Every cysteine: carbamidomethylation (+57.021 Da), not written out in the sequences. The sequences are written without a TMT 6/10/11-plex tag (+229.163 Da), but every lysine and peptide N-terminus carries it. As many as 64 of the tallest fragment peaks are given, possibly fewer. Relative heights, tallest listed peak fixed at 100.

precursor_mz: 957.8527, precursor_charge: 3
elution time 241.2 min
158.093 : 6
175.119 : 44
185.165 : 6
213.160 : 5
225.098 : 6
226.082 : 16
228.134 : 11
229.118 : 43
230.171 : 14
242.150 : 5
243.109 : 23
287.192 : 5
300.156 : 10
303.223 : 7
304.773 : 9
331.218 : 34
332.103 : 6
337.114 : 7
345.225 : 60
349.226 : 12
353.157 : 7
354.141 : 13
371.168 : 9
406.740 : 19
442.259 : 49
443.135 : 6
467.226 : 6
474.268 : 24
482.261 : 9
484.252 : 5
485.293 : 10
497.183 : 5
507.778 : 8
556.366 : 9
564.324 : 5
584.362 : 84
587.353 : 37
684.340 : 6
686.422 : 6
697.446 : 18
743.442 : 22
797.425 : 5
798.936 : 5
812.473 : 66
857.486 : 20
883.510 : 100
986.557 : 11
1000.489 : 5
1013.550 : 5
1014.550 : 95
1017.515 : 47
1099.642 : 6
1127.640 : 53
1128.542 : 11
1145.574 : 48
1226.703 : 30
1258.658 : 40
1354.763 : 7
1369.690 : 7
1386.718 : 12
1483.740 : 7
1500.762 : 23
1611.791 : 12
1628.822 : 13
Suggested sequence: TPGVIDAM(+15.99)LVQNQLQCNGVLEGIR picked at isotope +1
How sure: 90%
Runners-up: n/a
Mods: oxidation on M8 | Theoretical neutral mass: 2869.4993 Da | Intensity explained: 70% | Cleavages seen: 19 of 23 | Protein match: Myosin (A0A023PPQ5) | Protein positions: 680-703 | Observed mass: 2870.536 Da (M+1 peak)
Assigned peaks: 158.093 [y1-17] | 175.119 [y1] | 185.165 [int(VI-28)] | 213.160 [int(VI)] | 228.134 [int(VQ)] | 229.118 [int(ID)] | 230.171 [tag ion] | 242.150 [int(QL)] | 243.109 [int(QN)] | 300.156 [int(IDA)] | 303.223 [a1] | 331.218 [b1] | 332.103 [int(CNG)] | 345.225 [y3] | 371.168 [int(QNQ)] | 474.268 [y4] | 482.261 [int(PGVID)] | 484.252 [int(QNQL)] | 485.293 [b3] | 556.366 [a4] | 584.362 [b4] | 587.353 [y5] | 686.422 [y6] | 697.446 [b5] | 743.442 [y7] | 812.473 [b6] | 857.486 [y8] | 883.510 [b7] | 1000.489 [y9-17] | 1017.515 [y9] | 1128.542 [y10-17] | 1145.574 [y10] | 1258.658 [y11] | 1369.690 [y12-17] | 1386.718 [y12] | 1483.740 [y13-17] | 1500.762 [y13] | 1611.791 [y14-17] | 1628.822 [y14]

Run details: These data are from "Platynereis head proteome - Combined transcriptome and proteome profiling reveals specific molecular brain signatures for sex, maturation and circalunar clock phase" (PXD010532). The sample was obtained from Platynereis dumerilii. Pools of 6 heads; protein recovered from RNA-column flow-through, acetone precipitation, FASP trypsin digestion, TMT sixplex labelling, multiplexed; nano-RSLC C18 4 h gradient on Q Exactive Orbitrap, data-dependent acquisition. Sample conditions: material: head; time: immature; mixed in run: new moon and free-running full moon, immature heads. The proteins had been digested by trypsin. Acquisition: HCD on Q Exactive.